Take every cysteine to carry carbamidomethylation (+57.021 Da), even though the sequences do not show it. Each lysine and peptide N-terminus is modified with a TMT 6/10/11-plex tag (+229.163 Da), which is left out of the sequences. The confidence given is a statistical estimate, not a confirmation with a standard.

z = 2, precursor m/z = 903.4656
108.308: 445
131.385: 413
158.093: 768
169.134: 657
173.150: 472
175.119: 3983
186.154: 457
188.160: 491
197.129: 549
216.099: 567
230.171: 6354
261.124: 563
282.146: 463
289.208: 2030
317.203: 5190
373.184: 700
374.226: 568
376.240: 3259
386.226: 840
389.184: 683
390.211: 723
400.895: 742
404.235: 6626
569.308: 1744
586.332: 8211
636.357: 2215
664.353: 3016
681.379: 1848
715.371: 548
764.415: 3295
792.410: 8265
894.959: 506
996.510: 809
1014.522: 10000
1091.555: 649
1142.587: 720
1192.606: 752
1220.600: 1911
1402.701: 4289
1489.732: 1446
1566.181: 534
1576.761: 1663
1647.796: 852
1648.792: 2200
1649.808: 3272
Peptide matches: {"SSPYQPTTEPVSQR": "high"}
Mods: only the fixed ones
Intensity explained: 85%
Bond coverage: 8 of 13
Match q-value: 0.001
Protein's organism: Mus musculus
Order not shown by the fragments: P3-Y4, P6-T8, P10-V11, S12-Q13
Explained peaks: 175.119 is y1 +R; 390.211 is y3 +SQ; 586.332 is y5 +PV; 715.371 is y6 +E; 1014.522 is y9 +PTT; 1142.587 is y10 +Q; 1402.701 is y12 +PY; 1489.732 is y13 +S; 317.203 is b1 +S; 404.235 is b2 +S; 664.353 is b4 +PY; 792.410 is b5 +Q; 1091.555 is b8 +PTT; 1220.600 is b9 +E; 158.093 is y1-NH3; 373.184 is y3-NH3; 569.308 is y5-NH3; 996.510 is y9-H2O; 386.226 is b2-H2O; 289.208 is a1; 376.240 is a2; 636.357 is a4; 764.415 is a5; 1192.606 is a9; 894.959 is precursor-NH3++; 169.134 is int(PV-CO); 197.129 is int(PV); 216.099 is int(SQ); 261.124 is int(PY); 389.184 is int(PYQ); 230.171 is cleaved tag

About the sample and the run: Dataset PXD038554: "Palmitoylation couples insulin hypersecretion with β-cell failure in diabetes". The biological material was derived from Mus musculus. The sample: material: pancreatic islets; extract: acyl-RAC palmitoylated protein enrichment. Proteolysis was carried out with trypsin. MS instrument: Q Exactive HF.